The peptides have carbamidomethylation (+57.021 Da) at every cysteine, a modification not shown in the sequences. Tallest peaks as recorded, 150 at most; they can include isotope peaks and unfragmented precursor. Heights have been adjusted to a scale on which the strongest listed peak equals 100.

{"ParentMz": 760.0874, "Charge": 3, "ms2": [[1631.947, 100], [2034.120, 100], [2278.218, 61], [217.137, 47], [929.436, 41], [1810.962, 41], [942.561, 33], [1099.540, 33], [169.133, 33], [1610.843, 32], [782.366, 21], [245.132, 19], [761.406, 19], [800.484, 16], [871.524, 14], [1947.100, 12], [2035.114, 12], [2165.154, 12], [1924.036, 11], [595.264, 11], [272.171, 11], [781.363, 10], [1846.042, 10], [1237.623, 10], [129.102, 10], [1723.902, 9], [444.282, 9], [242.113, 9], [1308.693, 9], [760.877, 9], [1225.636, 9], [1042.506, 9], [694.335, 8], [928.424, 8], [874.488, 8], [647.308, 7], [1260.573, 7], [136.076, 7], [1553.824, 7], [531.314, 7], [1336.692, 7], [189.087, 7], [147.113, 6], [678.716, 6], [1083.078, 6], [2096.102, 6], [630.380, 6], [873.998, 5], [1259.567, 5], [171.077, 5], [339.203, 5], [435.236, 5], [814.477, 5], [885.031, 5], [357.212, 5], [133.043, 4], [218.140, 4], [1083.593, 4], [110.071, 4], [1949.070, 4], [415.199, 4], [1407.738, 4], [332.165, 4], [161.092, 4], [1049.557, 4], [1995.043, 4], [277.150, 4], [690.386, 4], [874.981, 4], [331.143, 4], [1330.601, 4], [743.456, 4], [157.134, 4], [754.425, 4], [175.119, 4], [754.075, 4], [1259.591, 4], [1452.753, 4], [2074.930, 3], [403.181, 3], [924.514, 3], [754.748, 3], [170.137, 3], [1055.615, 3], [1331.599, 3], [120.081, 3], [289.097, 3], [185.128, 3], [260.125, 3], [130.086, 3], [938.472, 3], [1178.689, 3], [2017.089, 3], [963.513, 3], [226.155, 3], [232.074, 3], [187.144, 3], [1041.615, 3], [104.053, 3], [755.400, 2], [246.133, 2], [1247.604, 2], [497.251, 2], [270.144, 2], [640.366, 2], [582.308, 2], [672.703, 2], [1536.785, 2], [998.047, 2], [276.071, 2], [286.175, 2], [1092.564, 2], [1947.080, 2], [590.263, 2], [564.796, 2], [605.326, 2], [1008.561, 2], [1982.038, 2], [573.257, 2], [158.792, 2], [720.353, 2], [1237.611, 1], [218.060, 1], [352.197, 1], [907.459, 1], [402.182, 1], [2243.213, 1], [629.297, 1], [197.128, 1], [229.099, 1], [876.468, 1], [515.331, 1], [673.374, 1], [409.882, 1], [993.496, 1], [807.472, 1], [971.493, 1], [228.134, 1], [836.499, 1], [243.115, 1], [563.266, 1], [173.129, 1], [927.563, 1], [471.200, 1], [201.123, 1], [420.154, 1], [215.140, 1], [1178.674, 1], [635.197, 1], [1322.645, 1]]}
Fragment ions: {"147.113": "y1", "444.282": "y4", "531.314": "y5", "630.380": "y6", "743.456": "y7", "800.484": "y8", "871.524": "y9", "942.561": "y10", "1041.615": "y11", "1178.689": "y12", "1631.947": "y16", "873.998": "y17 2+", "1846.042": "y18", "1947.100": "y19", "2034.120": "y20", "678.716": "y20 3+", "2165.154": "y21", "1083.078": "y21 2+", "245.132": "b2", "332.165": "b3", "647.308": "b6", "1237.623": "b11", "1336.692": "b12", "1407.738": "b13", "129.102": "y1-H2O", "130.086": "y1-NH3", "807.472": "y16-H2O 2+", "2017.089": "y20-NH3", "1008.561": "y20-H2O 2+", "415.199": "b4-H2O", "629.297": "b6-H2O", "217.137": "a2", "1308.693": "a12", "754.075": "parent-H2O 3+", "161.092": "internal ST-CO", "171.077": "internal ST-H2O", "173.129": "internal TV-CO", "189.087": "internal ST", "201.123": "internal TV", "226.155": "internal PK", "357.212": "internal KLN[+0.9840]", "403.181": "internal STVD", "104.053": "M immonium", "110.071": "H immonium", "218.140": "a2 M+1", "246.133": "b2 M+1", "2035.114": "y20 M+1"}
Sequences that fit:
* LMSTVDPKLN[+0.9840]HVAAGLVSPSLK	0.90
Modifications: deamidation on N10; Chemical formula: C101H172N26O31S; Monoisotopic mass: 2277.2403 Da; Mass error: +0.1 ppm; Explained intensity: 47%; Backbone bonds with an ion: 16 of 21; Measured neutral mass: 2277.240 Da; Order not fixed by the main ion series: P7-N10, P19-L21

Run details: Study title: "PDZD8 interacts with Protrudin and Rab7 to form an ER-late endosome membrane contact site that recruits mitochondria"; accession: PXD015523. The sample was prepared from Homo sapiens. The digesting enzyme was trypsin. Acquired on Q Exactive Plus. The peak lists were processed by MaxQuant, which moves fragments of known charge to their 1+ m/z.